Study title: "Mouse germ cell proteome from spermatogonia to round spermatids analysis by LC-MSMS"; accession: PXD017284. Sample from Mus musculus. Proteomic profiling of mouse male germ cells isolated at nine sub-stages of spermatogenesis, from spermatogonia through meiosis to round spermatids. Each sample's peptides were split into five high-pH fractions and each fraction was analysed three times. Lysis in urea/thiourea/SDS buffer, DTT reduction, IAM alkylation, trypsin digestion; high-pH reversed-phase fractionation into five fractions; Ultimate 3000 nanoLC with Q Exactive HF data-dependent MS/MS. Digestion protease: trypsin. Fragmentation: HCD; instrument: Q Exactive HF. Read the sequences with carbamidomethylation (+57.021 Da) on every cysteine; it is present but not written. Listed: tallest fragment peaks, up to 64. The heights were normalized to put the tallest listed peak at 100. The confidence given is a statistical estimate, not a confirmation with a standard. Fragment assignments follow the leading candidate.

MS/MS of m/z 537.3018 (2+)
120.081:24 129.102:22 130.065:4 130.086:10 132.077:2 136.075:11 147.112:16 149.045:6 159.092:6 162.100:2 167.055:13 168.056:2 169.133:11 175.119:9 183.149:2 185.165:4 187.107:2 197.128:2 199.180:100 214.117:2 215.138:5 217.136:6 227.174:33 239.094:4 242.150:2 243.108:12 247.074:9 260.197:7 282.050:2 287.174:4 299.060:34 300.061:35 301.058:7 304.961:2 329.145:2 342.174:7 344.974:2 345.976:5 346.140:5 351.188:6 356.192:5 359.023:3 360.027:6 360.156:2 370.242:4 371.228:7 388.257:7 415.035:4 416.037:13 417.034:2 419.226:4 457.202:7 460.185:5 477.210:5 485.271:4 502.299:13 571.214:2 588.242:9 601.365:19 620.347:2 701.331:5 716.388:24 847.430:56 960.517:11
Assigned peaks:
- 147.112: y1
- 260.197: y2
- 388.257: y3
- 502.299: y4
- 601.365: y5
- 716.388: y6
- 847.430: y7
- 960.517: y8
- 227.174: b2
- 129.102: y1-H2O
- 130.086: y1-NH3
- 370.242: y3-H2O
- 371.228: y3-NH3
- 485.271: y4-NH3
- 199.180: a2
- 214.117: VN internal
- 242.150: QL internal
- 243.108: NQ internal
- 247.074: MD internal
- 329.145: DVN internal
- 342.174: VNQ internal
- 346.140: MDV internal
- 356.192: NQL internal
- 360.156: LMD internal
- 457.202: DVNQ internal
- 460.185: MDVN internal
Top candidate: LLMDVNQLK
Match confidence: high, 99%
Other possibilities: none found
Mods: none | Chemical formula: C47H84N12O14S | Precursor mass error: -5.6 ppm | Share of listed intensity explained: 59% | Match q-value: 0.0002 | Source protein: BRCA1-A complex subunit Abraxas 1 (Abraxas1, Q8BPZ8) | Position in protein: 243-251 | Organism: Mus musculus | Precursor neutral mass: 1072.589 Da